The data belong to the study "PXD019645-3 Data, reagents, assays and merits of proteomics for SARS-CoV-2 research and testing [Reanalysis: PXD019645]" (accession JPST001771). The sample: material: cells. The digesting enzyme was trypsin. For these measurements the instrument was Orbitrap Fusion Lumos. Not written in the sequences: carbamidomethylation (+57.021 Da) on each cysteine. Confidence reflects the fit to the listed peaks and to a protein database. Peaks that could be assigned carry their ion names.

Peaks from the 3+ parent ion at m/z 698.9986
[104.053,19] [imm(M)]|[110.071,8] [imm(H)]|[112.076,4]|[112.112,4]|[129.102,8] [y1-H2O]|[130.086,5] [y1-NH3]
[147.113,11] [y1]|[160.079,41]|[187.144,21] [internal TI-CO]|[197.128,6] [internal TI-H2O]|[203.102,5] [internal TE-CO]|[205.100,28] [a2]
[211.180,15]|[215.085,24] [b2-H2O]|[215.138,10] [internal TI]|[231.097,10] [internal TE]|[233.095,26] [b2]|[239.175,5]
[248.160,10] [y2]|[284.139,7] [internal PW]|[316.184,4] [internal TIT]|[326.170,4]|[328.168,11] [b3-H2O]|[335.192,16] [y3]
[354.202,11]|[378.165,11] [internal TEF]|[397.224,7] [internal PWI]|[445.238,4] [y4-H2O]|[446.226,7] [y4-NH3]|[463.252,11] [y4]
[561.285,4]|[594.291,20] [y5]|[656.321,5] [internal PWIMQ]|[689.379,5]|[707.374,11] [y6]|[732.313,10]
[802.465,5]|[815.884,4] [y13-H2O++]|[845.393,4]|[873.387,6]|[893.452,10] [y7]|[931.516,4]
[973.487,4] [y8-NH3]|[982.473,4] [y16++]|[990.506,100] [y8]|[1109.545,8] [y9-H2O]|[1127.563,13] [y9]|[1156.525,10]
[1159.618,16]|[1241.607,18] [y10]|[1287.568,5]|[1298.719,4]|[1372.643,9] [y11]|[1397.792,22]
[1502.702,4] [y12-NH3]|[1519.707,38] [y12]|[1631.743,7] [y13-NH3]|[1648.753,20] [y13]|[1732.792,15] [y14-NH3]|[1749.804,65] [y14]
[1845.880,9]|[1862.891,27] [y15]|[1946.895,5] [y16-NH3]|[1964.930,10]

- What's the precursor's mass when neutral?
  2093.974 Da, found by subtracting 1.00728 from the m/z and multiplying the difference by 3.

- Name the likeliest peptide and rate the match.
  MTITEFMNHPWIMQSTK
How sure: 99%
Lower-ranked matches: none

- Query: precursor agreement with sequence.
  Theoretical m/z = 698.9985, thus error = +0.1 ppm.

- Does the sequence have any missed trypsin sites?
  No site was missed.

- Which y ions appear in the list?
  y1, y2, y3, y4, y5, y6, y7, y8, y9, y10, y11, y12, y13, y14, y15 and y16.